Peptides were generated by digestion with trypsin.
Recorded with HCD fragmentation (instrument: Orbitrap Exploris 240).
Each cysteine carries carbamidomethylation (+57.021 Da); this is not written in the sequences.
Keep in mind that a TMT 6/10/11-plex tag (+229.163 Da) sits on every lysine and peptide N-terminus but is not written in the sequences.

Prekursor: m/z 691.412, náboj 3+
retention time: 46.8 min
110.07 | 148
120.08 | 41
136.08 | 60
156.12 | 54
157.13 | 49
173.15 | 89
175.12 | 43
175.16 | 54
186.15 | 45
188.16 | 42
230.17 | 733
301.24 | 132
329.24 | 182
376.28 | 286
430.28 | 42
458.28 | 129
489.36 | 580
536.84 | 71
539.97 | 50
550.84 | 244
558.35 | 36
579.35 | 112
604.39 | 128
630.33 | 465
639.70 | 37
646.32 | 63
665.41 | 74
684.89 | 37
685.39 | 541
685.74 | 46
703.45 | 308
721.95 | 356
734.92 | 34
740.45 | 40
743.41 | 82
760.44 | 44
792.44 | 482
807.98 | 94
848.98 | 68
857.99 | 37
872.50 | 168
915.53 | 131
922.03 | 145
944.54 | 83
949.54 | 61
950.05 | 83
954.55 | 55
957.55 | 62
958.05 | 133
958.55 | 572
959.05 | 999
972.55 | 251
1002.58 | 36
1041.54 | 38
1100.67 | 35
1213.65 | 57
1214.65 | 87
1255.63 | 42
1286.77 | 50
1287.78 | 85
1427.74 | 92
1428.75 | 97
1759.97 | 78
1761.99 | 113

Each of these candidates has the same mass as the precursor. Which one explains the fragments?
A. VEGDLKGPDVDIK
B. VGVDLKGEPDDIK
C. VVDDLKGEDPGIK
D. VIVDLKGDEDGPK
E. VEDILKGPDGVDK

A; VEGDLKGPDVDIK. Matches among the b and y ions: 21 for A, 8 for B, 6 for C, 4 for D and 6 for E.

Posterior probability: 99%
Assignments: 230.17 is intact tag; 489.36 is y2; 685.39 is b9^2+; 792.44 is b11^2+; 630.33 is b4; 721.95 is y9^2+; 703.45 is y4; 376.28 is y1; 972.55 is y7; 550.84 is b6^2+; 329.24 is b1; 872.50 is y12^2+; 301.24 is a1; 915.53 is y6; 458.28 is b2; 604.39 is y3; 579.35 is b7^2+; 807.98 is y11^2+; 743.41 is b5; 665.41 is y8^2+; 848.98 is b12^2+; 954.55 is y7-18; 430.28 is a2; 1100.67 is b6; 734.92 is b10^2+